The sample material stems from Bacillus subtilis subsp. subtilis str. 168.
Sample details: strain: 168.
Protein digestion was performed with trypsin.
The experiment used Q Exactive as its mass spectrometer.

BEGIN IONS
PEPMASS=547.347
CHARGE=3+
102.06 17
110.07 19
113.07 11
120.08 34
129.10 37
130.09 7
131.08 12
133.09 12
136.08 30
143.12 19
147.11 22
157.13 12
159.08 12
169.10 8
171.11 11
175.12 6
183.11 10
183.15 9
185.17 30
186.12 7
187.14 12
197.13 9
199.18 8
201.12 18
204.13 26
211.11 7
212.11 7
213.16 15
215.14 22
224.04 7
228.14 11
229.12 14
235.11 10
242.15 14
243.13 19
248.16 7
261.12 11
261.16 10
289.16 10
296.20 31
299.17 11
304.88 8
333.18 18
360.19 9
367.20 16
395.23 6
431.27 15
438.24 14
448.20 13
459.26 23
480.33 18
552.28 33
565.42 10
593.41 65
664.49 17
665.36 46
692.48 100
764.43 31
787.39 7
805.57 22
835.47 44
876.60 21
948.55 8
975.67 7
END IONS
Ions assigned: 147.11 y1 | 204.13 y2 | 367.20 y3 | 438.24 y4 | 552.28 y5 | 665.36 y6 | 333.18 y6++ | 764.43 y7 | 835.47 y8 | 948.55 y9 | 480.33 b4 | 593.41 b5 | 692.48 b6 | 805.57 b7 | 876.60 b8 | 975.67 b9 | 129.10 y1-H2O | 130.09 y1-NH3 | 186.12 y2-H2O | 211.11 y4-NH3++ | 175.12 b3-H2O++ | 565.42 a5 | 664.49 a6 | 143.12 internal-AV-CO | 171.11 internal-AV | 185.17 internal-IV-CO | 213.16 internal-IV | 228.14 internal-LN | 235.11 internal-AY | 299.17 internal-LNA | 136.08 Imm-Y
Possible peptides:
#1 LRPLIVLAVLNAYGK [99%]
Modified residues: none; Theoretical neutral mass: 1639.0185 Da; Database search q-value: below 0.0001; Source protein: Farnesyl diphosphate synthase (ispA, P54383); Location: 48-62; Taxon: Bacillus subtilis